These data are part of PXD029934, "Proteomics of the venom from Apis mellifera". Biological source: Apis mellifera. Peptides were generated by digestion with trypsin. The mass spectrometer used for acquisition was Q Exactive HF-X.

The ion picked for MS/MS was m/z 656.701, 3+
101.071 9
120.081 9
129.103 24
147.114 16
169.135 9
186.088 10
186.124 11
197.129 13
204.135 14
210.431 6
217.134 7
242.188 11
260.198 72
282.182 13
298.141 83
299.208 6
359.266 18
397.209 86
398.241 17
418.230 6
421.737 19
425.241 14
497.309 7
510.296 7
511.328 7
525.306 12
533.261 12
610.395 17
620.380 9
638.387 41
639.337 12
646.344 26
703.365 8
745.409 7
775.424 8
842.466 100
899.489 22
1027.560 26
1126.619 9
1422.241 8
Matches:
  (+57.02)-IKPTTPFGQVPVLDVDGK: tentative, 50%
  IK(+57.02)PTTPFGQVPVLDVDGK: doubtful, 25%
Positional isomers that this scan does not fully resolve.
Observed mass: 1967.081 Da
Fragment assignments for the leading candidate:
101.071 → imm Q
120.081 → imm F
129.103 → y1-H2O+
147.114 → y1+
186.124 → y2-H2O+
204.135 → y2+
282.182 → b2-NH3+
299.208 → b2+
397.209 → int(PTTP)
418.230 → y4+
421.737 → b7++
425.241 → int(PVLD)
497.309 → b4+
533.261 → y5+
639.337 → int(PVLDVD)
646.344 → y6+
745.409 → y7+
842.466 → b7+
899.489 → b8+
1027.560 → b9+
1126.619 → b10+